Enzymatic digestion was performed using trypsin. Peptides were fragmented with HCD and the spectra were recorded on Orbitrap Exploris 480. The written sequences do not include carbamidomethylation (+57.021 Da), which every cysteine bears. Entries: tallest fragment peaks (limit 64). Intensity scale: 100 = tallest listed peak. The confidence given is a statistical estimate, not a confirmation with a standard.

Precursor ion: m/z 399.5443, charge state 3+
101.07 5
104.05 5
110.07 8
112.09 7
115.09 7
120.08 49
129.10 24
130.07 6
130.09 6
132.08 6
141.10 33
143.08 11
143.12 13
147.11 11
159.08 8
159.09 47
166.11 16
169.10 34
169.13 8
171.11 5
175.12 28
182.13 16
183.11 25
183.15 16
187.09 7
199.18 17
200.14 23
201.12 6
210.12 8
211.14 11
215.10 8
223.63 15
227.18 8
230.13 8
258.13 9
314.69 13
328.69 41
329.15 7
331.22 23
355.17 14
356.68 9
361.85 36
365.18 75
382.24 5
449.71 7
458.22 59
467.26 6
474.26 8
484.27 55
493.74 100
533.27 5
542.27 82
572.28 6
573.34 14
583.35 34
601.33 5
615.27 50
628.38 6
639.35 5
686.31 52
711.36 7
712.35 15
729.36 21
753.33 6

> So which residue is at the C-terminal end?
Arginine, i.e. R.

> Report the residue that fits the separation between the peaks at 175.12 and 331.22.
Gap: 156.10 | Match: arginine (R) | Residue mass: 156.10

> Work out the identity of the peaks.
{"175.12": "y1 +R", "331.22": "y2 +R", "166.11": "y2^2+", "223.63": "y3^2+ +D", "729.36": "y6 +PGE", "365.18": "y6^2+", "458.22": "y7^2+ +W", "493.74": "y8^2+ +A", "542.27": "y9^2+ +P", "361.85": "y9^3+", "211.14": "b2 +LP", "711.36": "y6-H2O", "449.71": "y7-NH3^2+", "533.27": "y9-H2O^2+", "183.15": "a2", "141.10": "int(PA-CO)", "169.10": "int(PA)", "355.17": "int(PAW)", "112.09": "imm. R-NH3", "159.09": "imm. W"}

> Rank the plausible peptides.
LPAWPGEDRR
Confidence: very strong